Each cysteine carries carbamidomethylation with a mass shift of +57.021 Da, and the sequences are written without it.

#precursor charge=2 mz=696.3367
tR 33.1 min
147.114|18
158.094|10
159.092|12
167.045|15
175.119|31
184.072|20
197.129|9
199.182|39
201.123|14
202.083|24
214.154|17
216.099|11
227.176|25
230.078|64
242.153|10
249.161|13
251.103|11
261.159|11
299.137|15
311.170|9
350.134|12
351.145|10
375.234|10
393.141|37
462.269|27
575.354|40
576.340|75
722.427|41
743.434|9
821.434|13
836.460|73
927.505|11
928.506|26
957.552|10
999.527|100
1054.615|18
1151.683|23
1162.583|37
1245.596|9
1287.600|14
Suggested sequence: NDYYNFLSTVR, secure
Molecular formula: C63H90N16O20 | Error: +5.1 ppm | Bonds covered: 8 of 10
What each peak is: {"175.119": "y1", "375.234": "y3", "462.269": "y4", "575.354": "y5", "722.427": "y6", "836.460": "y7", "999.527": "y8", "1162.583": "y9", "230.078": "b2", "393.141": "b3", "158.094": "y1-NH3", "202.083": "a2", "201.123": "int(LS)", "261.159": "int(FL)"}

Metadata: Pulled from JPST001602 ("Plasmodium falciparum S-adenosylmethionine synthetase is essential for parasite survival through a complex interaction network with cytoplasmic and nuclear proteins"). Recorded for this sample: organism: Plasmodium falciparum; strain: NF54; extract: streptavidin pull-down of biotinylated proteins; method: nanoLC-MS/MS Orbitrap Exploris 480 DDA positive mode. Protease used: trypsin. The fragments were produced by HCD.